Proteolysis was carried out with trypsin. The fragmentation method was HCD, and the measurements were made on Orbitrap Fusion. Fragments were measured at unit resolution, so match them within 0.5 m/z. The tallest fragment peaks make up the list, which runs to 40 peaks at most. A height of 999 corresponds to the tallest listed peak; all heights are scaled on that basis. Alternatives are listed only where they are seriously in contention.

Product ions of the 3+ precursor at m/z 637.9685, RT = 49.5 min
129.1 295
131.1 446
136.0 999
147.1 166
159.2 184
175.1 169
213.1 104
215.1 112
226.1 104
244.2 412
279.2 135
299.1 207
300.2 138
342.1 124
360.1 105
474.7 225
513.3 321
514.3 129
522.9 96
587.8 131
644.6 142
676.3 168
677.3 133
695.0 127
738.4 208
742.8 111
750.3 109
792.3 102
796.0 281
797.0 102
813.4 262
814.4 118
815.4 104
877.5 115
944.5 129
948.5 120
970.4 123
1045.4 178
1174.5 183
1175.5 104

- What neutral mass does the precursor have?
  (m/z − 1.00728) × 3 = 1910.884 Da.

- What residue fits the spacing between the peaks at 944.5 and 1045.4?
  Gap of 100.9 observed, consistent with residue mass 101.0 for threonine (T).

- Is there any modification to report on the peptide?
  None.

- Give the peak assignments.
  175.1: y1, 513.3: y4, 676.3: y5, 813.4: y6, 944.5: y7, 1045.4: y8, 1174.5: y9, 587.8: y9++, 644.6: y10++, 695.0: y11++, 796.0: y13++, 877.5: y14++, 159.2: b2, 131.1: a2, 738.4: y12++ or b7, 136.0: Y immonium, 514.3: y4 13C, 814.4: y6 13C, 1175.5: y9 13C

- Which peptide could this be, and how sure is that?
  SAYDSTIETMHYPQIR
Estimated confidence: 99%
Also possible: nothing close

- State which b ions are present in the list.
  b2.

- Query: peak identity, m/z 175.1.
  m/z 175.1 is labelled y1, which refers to the last residue (R), charge 1+.